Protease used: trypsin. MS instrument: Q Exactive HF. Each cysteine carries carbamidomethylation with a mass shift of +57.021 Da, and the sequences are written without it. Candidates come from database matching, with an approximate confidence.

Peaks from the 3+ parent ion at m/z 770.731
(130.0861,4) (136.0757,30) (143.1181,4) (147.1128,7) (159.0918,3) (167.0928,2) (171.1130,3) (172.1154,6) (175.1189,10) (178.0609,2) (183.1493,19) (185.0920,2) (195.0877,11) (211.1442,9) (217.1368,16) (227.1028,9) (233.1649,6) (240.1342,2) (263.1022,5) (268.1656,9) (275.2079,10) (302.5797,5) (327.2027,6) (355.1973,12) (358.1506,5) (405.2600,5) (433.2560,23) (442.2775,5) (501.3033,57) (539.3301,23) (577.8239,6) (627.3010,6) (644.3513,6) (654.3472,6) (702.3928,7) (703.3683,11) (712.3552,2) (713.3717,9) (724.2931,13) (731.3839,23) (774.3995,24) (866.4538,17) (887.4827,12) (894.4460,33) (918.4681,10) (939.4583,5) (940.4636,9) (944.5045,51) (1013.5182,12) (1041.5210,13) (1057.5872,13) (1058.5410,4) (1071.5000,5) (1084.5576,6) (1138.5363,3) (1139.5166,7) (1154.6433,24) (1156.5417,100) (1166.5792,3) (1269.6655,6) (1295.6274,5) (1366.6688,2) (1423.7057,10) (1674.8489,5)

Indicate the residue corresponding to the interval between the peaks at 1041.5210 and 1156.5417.
They sit 115.0207 apart, and that matches aspartate (D) (residue mass 115.0269).

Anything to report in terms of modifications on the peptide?
Negative.

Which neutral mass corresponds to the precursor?
The value is 2309.171 Da, the product of (m/z − 1.00728) and 3.

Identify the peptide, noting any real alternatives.
RLYPGGSYFDPLGLASDPEKK
Match probability: 99%

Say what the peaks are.
130.0861	y1-NH3
136.0757	Y immonium
143.1181	internal-LG-CO
147.1128	y1
171.1130	internal-LG
183.1493	internal-PL-CO
211.1442	internal-PL
227.1028	internal-PE
263.1022	internal-FD
268.1656	internal-PLG
275.2079	y2
355.1973	internal-PEK
405.2600	a3
433.2560	b3
501.3033	y4
577.8239	y11^2
627.3010	b11^2
644.3513	b6
703.3683	y6
712.3552	b13^2
713.3717	b7-H2O
731.3839	b7
774.3995	y7
866.4538	a8
887.4827	y8
894.4460	b8
944.5045	y9
1013.5182	a9
1041.5210	b9
1057.5872	y10
1138.5363	b10-H2O
1139.5166	b10-NH3
1154.6433	y11
1156.5417	b10
1269.6655	y12
1366.6688	b12
1423.7057	b13

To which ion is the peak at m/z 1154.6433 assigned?
m/z 1154.6433, ion y11, the last 11 residues (PLGLASDPEKK), charge 1+.

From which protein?
Chlorophyll a-b binding protein, chloroplastic (KK1_024397, A0A151SGA6), residues 163 to 183.